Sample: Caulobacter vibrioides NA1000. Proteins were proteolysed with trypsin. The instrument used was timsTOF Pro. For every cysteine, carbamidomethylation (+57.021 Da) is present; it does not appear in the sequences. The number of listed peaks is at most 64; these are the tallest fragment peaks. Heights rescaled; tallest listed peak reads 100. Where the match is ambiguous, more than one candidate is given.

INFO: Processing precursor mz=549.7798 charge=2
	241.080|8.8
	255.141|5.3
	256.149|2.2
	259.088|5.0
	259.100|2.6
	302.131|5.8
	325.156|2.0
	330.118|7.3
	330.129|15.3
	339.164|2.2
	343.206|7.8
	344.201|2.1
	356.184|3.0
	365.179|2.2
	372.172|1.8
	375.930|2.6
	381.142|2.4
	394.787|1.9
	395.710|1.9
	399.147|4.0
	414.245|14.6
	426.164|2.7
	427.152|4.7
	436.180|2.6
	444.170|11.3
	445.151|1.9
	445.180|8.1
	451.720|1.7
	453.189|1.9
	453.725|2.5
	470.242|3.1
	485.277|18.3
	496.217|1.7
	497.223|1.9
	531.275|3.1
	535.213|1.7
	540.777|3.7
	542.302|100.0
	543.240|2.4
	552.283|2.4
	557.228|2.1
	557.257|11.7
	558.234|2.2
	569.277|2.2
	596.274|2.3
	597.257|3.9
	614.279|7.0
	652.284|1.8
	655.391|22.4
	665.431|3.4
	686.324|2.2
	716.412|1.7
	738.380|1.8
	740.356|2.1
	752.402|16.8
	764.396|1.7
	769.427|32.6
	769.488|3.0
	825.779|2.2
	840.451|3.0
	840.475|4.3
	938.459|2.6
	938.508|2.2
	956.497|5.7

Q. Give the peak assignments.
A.
  241.080 b2-H2O
  255.141 y2-NH3
  259.088 b2
  302.131 a3
  330.129 b3
  343.206 y3
  414.245 y4
  426.164 b4-H2O
  427.152 b4-NH3
  444.170 b4
  485.277 y5
  540.777 prec-H2O++
  542.302 y6
  557.257 b5
  596.274 b6-H2O
  597.257 b6-NH3
  614.279 b6
  655.391 y7
  752.402 y8-NH3
  769.427 y8
  840.475 y9
  938.459 y10-NH3

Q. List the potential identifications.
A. [Acetyl]-TDANLGAAAPR - confident, 99%